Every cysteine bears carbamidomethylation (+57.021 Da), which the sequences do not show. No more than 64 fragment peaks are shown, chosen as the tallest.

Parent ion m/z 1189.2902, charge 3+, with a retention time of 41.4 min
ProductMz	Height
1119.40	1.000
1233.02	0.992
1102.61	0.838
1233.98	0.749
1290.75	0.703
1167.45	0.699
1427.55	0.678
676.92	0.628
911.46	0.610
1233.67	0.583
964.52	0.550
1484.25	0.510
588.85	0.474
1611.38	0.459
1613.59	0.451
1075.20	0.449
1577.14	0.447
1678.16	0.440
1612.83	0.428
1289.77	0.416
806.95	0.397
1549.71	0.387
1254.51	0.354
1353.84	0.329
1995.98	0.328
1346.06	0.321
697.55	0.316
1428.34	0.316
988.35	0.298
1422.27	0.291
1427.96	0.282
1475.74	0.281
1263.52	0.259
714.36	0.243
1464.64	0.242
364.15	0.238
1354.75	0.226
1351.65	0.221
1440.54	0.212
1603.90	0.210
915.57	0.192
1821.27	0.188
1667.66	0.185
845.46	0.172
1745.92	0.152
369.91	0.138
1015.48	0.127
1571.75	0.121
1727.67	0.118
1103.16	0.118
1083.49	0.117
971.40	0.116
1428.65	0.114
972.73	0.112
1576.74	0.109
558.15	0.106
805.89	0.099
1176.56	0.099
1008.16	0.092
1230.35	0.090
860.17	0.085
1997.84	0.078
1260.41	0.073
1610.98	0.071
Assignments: {"y21^2": 1119.40, "y23^2": 1233.02, "y26^2": 1427.55, "y17^2": 911.46, "y9": 964.52, "y27^2": 1484.25, "y11^2": 588.85, "y30^3": 1075.20, "y29^2": 1577.14, "y30^2": 1612.83, "y24^2": 1289.77, "y25^2": 1353.84, "b9": 988.35, "y12": 1263.52, "y17": 1821.27, "b16": 1745.92, "b14": 1571.75, "b10-H2O": 1083.49, "b9-NH3": 971.40, "y15^2": 805.89, "y11 or y22^2": 1176.56, "y24^3 or b8": 860.17, "y15": 1610.98}
Candidate peptides:
- NVEAGELFQINIDQSSPLFLSSPDGLQVLLHGK: 0.90
Calculated mass: 3564.8464 Da | Mass error: +0.7 ppm | Intensity explained: 41% | Backbone bonds with an ion: 14 of 32 | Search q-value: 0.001 | Source protein: PRIT domain-containing protein (A0AAU7BBB6) | Observed mass: 3564.849 Da | Residues the ladder does not order: N1-E3, G5-E6, N11-I12, D13-Q14, P17-L18, F19-S21, P23-D24, G25-K33

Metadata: The sample is from Dyscophus guineti. Recorded for this sample: time: adult. The proteins underwent trypsin digestion. Instrument = Q Exactive. Low-resolution MS/MS; allow 0.5 m/z on fragment masses.